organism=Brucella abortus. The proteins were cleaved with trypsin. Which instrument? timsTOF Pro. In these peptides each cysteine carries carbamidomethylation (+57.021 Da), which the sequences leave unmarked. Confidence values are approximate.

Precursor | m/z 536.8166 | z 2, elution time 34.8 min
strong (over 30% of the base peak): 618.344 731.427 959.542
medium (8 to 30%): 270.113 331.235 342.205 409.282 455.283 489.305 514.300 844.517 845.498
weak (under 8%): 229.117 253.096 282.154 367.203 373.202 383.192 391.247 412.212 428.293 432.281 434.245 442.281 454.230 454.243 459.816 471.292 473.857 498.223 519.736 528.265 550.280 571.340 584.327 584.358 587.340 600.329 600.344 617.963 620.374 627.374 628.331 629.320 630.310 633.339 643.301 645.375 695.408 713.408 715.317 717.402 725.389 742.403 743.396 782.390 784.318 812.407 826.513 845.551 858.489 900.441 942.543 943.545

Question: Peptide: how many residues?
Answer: Residue count: 10.

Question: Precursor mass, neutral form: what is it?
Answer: Subtract 1.00728 from the m/z and multiply the result by 2: 1071.619 Da.

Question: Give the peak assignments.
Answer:
| m/z | ion |
|---|---|
| 331.24 | y3 |
| 432.28 | y4 |
| 489.31 | y5 |
| 618.34 | y6 |
| 731.43 | y7 |
| 844.52 | y8 |
| 959.54 | y9 |
| 229.12 | b2 |
| 342.21 | b3 |
| 455.28 | b4 |
| 584.33 | b5 |
| 742.40 | b7 |
| 471.29 | y5-H2O |
| 600.33 | y6-H2O |
| 713.41 | y7-H2O |
| 826.51 | y8-H2O |

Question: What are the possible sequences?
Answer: IDIIEGTLAK, 99%

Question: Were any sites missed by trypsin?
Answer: No site was missed.

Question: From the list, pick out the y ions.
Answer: y3, y4, y5, y6, y7, y8 and y9.

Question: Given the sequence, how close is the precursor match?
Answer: m/z (calc) = 536.8161; error = +1.0 ppm.

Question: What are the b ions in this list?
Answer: b2, b3, b4, b5 and b7.